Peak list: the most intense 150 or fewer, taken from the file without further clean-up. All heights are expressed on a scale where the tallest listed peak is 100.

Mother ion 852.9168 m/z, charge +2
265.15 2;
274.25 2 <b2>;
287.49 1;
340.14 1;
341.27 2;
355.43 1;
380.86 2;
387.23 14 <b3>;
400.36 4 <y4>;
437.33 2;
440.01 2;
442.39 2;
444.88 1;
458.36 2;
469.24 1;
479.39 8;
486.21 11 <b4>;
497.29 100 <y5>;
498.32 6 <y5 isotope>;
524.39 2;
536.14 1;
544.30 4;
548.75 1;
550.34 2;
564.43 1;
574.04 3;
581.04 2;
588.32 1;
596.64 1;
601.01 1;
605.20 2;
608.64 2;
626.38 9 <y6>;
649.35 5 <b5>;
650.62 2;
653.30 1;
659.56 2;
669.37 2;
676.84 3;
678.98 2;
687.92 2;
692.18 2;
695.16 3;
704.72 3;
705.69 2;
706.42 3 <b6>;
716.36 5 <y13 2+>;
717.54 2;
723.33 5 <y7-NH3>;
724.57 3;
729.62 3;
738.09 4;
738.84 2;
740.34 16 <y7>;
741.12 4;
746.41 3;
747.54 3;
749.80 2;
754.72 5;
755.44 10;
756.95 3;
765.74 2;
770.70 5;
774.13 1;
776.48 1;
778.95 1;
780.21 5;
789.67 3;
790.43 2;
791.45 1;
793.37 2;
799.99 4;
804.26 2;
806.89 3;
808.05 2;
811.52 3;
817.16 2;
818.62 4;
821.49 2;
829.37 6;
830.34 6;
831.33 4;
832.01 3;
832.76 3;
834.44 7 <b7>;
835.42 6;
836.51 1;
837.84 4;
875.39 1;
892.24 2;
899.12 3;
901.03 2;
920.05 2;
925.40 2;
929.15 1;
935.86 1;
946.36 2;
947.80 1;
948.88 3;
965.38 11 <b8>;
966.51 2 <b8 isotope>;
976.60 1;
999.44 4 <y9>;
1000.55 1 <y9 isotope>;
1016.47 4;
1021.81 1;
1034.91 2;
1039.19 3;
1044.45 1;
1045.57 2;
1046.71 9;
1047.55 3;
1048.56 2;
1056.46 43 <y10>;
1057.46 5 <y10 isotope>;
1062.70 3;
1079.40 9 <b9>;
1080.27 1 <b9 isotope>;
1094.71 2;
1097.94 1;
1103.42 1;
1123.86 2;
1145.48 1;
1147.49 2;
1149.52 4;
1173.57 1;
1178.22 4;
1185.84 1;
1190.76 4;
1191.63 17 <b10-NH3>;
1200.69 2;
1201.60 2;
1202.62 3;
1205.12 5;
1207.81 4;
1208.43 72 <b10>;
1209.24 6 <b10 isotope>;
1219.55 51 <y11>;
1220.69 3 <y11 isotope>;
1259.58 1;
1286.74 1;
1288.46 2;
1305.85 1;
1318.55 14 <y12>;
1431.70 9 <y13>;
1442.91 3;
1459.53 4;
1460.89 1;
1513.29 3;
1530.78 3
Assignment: C[Propionamide]VLVYGQMNEPPGAR
Reliability: 90%
Molecular formula: C73H117N21O22S2 | Monoisotopic mass: 1703.8123 Da | Precursor error: +3.9 ppm | Matched intensity: 59%

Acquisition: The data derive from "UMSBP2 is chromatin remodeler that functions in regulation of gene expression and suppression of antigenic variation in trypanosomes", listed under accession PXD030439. Taxonomy: Trypanosoma brucei. The study examines whether the Trypanosoma brucei zinc-finger protein UMSBP2 acts as a chromatin remodeler. Proteins binding UMSBP2 were captured from cell lysate on an affinity column carrying UMSBP2, eluted with high salt, separated by SDS-PAGE, and gel bands were identified by LC-MS/MS. Cell lysate passed over TbUMSBP2 affinity column; high-salt eluates separated by SDS-PAGE, bands excised and trypsin-digested; peptides analysed by LC-MS/MS on LTQ Orbitrap. Recorded for this sample: material: cell lysate; treatment: affinity pull-down with TbUMSBP2 bait; extract: high-salt eluate, SDS-PAGE gel band, tryptic digest. The peptides result from digestion with trypsin. Fragment spectra were generated by CID and measured on LTQ Orbitrap. Fragment masses are of low resolution, good to about 0.5 m/z.